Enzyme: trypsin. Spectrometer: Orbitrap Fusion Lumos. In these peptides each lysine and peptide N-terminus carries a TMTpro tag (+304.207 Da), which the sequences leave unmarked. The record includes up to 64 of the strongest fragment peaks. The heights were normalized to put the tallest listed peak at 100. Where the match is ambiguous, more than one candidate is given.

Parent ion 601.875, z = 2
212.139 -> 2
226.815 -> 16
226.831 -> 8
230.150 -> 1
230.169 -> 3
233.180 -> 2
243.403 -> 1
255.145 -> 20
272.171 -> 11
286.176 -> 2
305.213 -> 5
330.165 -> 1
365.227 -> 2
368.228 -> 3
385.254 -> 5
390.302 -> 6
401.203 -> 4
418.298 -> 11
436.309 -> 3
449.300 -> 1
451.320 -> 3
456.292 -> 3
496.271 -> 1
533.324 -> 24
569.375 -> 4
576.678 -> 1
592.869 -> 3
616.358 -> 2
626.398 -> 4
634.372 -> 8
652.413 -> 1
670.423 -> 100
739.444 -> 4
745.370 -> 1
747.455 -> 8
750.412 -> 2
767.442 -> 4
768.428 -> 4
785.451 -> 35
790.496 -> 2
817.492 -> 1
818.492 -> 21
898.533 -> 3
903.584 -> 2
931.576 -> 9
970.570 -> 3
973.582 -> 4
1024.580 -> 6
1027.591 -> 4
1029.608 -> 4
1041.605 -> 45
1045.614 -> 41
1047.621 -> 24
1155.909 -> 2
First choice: LN(deam)TLALPR - almost certain, 99%
Elemental formula: C48[13C]7H96N12[15N]2O15 | Calculated monoisotopic mass: 1201.7355 Da | Intensity explained: 60% | Backbone bonds with an ion: 6 of 7 | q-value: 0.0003 | Protein match: Large ribosomal subunit protein uL5 (rplE, Q6MJ25) | Protein positions: 103-110 | Species: Bdellovibrio bacteriovorus
Explained peaks:
mz,ion
272.171,y2
385.254,y3
456.292,y4
569.375,y5
670.423,y6
785.451,y7
418.298,b1
533.324,b2
634.372,b3
747.455,b4
818.492,b5
931.576,b6
255.145,y2-NH3
368.228,y3-NH3
652.413,y6-H2O
767.442,y7-H2O
768.428,y7-NH3
616.358,b3-H2O
390.302,a1
790.496,a5
903.584,a6
592.869,precursor-H2O^2
286.176,internal TLA
330.165,internal N(deam)TL
401.203,internal N(deam)TLA
305.213,tag ion